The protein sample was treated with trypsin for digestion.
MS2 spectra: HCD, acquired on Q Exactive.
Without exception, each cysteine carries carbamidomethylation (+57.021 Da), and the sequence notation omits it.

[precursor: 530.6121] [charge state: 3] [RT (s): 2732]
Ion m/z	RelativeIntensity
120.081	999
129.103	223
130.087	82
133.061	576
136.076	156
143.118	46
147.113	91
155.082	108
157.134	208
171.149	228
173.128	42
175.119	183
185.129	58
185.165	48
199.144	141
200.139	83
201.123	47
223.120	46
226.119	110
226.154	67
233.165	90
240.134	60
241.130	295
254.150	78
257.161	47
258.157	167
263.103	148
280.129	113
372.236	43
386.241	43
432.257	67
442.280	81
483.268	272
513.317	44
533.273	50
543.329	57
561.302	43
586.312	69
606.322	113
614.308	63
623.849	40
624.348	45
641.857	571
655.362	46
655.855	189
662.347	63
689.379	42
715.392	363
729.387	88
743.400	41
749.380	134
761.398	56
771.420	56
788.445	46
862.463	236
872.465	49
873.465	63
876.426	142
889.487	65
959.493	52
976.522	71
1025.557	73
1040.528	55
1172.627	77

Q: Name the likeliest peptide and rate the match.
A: TRPQMSTVRPGVFN [99%]

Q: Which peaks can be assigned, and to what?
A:
- imm F, 120.081
- y1, 133.061
- int(PG), 155.082
- int(TV-CO), 173.128
- int(TV), 201.123
- int(PQ), 226.119
- b2-NH3, 241.130
- int(PGV), 254.150
- b2, 258.157
- y2-NH3, 263.103
- y2, 280.129
- b4, 483.268
- y5, 533.273
- a5, 586.312
- b11²⁺, 606.322
- b5, 614.308
- b12²⁺, 655.855
- y6, 689.379
- b13²⁺, 729.387
- y7-NH3, 771.420
- y7, 788.445
- y8-NH3, 872.465
- y8, 889.487
- y9-NH3, 959.493
- y9, 976.522
- b9-NH3, 1040.528